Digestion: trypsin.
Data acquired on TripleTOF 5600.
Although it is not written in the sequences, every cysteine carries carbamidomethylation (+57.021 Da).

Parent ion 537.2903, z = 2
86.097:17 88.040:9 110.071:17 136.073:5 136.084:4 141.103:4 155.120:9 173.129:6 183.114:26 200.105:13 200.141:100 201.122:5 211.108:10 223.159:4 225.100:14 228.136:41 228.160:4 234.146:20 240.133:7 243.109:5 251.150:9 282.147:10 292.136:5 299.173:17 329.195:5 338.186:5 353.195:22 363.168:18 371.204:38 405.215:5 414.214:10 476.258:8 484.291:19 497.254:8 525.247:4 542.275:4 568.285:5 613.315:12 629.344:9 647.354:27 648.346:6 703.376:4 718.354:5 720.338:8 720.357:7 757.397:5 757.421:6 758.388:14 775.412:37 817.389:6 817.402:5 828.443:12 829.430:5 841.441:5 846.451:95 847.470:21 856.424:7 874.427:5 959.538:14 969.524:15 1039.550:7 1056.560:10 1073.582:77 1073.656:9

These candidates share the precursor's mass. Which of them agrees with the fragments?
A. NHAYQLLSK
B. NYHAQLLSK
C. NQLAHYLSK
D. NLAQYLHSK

(D)

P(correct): 99%
Peaks accounted for: {"y2": 234.146, "y3": 371.204, "y4": 484.291, "y5": 647.354, "y6": 775.412, "y7": 846.451, "y8": 959.538, "b2": 228.136, "b3": 299.173, "b6": 703.376, "y3-H2O": 353.195, "y5-H2O": 629.344, "y6-H2O": 757.397, "y6-NH3": 758.388, "y7-H2O": 828.443, "y7-NH3": 829.430, "b2-NH3": 211.108, "b3-NH3": 282.147, "a2": 200.141, "precursor": 1073.582, "internal-AQ": 200.105, "internal-HS": 225.100, "internal-LH": 251.150, "internal-LHS": 338.186, "internal-AQY": 363.168, "internal-QYL": 405.215, "internal-YLH": 414.214, "internal-QYLH": 542.275, "imm. L/I": 86.097, "imm. H": 110.071}